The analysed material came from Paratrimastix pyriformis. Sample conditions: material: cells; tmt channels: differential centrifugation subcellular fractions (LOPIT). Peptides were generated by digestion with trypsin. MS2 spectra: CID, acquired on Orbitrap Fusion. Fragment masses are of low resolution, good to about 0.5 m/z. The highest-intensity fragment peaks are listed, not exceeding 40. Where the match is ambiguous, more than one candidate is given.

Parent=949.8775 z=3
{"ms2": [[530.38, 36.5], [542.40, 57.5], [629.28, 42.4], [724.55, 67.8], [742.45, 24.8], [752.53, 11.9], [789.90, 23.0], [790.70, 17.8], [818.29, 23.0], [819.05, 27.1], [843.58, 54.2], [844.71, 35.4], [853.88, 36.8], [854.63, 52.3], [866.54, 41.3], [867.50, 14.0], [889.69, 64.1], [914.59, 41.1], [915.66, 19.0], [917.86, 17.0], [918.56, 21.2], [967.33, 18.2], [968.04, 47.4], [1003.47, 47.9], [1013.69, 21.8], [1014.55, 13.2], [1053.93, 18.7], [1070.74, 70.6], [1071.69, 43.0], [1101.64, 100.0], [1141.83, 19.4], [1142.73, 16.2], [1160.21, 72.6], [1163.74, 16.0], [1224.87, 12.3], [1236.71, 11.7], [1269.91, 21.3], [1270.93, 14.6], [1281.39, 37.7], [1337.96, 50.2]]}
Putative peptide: (tmt)-QLAPLNPAEGSSALGAAGVATLVELLR
Confidence in the match: firm
PTMs: a TMT 6/10/11-plex tag on the N-terminus; Formula: C123[13C]4H216N33[15N]O39; Share of listed intensity explained: 62%; Cleavages seen: 14 of 26; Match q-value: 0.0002; Organism: Paratrimastix pyriformis; Observed mass: 2846.611 Da; Order not fixed by the main ion series: Q1-A3, P4-L5, P7-E9, G10-L14, E24-R27
Labelled peaks:
* 530.38 = y4
* 629.28 = y5 +V
* 742.45 = y6 +L
* 843.58 = y7 +T
* 914.59 = y8 +A
* 1013.69 = y9 +V
* 1070.74 = y10 +G
* 1141.83 = y11 +A
* 1269.91 = y13 +GA
* 542.40 = b3 +(tmt)-QLA
* 752.53 = b5 +PL
* 866.54 = b6 +N
* 1163.74 = b9 +PAE
* 789.90 = b14++
* 818.29 = b15++ +G
* 853.88 = b16++ +A
* 889.69 = b17++ +A
* 917.86 = b18++ +G
* 1003.47 = b20++ +VA
* 1053.93 = b21++ +T
* 1236.71 = y26-H2O++
* 844.71 = y7 M+1
* 867.50 = b6 M+1
* 915.66 = y8 M+1
* 1014.55 = y9 M+1
* 1071.69 = y10 M+1
* 1142.73 = y11 M+1
* 1270.93 = y13 M+1